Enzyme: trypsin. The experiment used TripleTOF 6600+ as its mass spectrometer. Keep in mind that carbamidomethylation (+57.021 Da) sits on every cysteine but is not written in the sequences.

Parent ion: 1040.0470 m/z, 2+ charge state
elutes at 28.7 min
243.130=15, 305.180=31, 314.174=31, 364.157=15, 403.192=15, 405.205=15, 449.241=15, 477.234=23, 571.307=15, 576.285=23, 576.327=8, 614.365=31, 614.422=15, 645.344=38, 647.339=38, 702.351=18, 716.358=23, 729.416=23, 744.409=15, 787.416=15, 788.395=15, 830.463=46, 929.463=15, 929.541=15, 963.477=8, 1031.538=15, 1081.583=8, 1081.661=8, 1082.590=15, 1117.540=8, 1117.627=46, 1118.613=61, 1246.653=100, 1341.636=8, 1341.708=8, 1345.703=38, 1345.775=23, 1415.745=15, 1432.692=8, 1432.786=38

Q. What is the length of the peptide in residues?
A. Length: 20 residues.

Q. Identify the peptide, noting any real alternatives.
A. {"LEAYVASVESTVTDPVLSAK": "very high"}

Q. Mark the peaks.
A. 1246.65 is y_12, 830.46 is y_8, 1117.63 is y_11, 647.34 is b_6, 1345.70 is y_13, 305.18 is y_3, 314.17 is b_3, 477.23 is b_4, 716.36 is b_7-18, 729.42 is y_7, 929.54 is y_9, 243.13 is b_2, 449.24 is a_4, 1031.54 is parent-17(2+), 1415.75 is y_14-17

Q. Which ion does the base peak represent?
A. The signal at m/z 1246.653 is annotated y_12: the last 12 residues (ESTVTDPVLSAK), charge 1+.

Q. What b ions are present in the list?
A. b2, b3, b4 and b6.